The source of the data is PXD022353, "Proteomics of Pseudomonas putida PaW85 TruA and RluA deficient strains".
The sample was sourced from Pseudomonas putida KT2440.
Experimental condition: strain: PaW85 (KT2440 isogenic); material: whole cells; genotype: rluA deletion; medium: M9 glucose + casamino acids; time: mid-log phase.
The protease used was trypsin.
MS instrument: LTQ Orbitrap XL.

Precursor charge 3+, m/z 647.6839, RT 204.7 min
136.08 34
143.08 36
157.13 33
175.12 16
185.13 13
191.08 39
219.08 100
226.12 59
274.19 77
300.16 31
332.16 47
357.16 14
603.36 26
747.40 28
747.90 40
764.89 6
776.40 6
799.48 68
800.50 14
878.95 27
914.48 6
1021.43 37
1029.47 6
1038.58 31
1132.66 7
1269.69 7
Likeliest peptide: LADIGSDHGYLPVALMLR 90%
PTMs: none
Calculated monoisotopic mass: 1940.0190 Da
Precursor error: +5.6 ppm
Protein: tRNA (Adenine(22)-N(1))-methyltransferase (trmK, Q88H66)
Location: 23-40
Precursor neutral mass: 1940.030 Da
What each peak is: 136.08 (immonium Y) | 157.13 (a2) | 175.12 (y1) | 185.13 (b2) | 300.16 (b3) | 603.36 (y5) | 764.89 (y14++) | 799.48 (y7) | 878.95 (y16++) | 914.48 (y17++) | 1029.47 (b10) | 1132.66 (y10)